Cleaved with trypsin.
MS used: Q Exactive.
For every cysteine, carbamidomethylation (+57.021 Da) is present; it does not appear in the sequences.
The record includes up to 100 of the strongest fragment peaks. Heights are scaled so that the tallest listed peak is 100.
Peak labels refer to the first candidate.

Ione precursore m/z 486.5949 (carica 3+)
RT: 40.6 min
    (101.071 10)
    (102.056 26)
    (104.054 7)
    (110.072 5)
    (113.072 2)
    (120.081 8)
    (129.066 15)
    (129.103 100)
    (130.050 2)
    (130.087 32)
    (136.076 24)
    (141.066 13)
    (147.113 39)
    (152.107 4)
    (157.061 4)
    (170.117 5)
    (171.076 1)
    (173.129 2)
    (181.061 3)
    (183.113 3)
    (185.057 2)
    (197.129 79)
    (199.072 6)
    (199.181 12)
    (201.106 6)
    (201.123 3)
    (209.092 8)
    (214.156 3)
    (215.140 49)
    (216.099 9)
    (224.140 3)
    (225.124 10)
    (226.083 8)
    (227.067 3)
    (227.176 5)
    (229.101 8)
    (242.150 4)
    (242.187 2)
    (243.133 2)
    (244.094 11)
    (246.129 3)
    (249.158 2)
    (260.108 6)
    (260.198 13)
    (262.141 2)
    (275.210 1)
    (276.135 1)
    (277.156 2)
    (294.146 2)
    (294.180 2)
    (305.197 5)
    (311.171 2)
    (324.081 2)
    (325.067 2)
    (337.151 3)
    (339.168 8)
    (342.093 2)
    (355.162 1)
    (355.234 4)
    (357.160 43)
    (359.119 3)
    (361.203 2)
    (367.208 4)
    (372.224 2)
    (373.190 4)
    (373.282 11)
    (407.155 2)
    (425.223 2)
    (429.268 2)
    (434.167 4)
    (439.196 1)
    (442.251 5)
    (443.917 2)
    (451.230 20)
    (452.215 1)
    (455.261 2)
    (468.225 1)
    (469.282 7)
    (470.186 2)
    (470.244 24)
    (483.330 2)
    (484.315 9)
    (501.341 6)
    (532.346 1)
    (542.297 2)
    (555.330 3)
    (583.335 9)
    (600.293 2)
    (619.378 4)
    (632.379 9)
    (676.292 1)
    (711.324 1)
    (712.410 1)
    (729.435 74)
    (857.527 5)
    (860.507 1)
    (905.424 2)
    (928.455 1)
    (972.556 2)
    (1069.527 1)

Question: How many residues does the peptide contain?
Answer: Peptide length = 12 residues.

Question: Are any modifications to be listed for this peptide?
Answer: No.

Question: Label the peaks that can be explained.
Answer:
Q immonium 101.07
a1 102.06
M immonium 104.05
y1-H2O 129.10
y1-NH3 130.09
y1 147.11
a2 215.14
b2-H2O 225.12
y2-H2O 242.19
b2 243.13
y2 260.20
b3-H2O 339.17
internal-QLL 355.23
internal-PMQ 357.16
internal-NED 359.12
internal-MQL 373.19
y3 373.28
y7²⁺ 429.27
internal-PMQL 470.24
y4-H2O 483.33
y4-NH3 484.32
y4 501.34
y9-H2O²⁺ 542.30
y5 632.38
y6-NH3 712.41
y6 729.44
y7 857.53
y8 972.56

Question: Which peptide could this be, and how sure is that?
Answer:
1. ELNEDKPMQLLK (99%)

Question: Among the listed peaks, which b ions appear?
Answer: b2.

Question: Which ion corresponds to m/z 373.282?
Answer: What appears at m/z 373.282 is y3, namely the last 3 residues (LLK), charge 1+.

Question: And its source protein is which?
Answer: Uncharacterized protein (HMPREF9195_01905, A0AA87TEF7, Treponema medium), residues 74 to 85.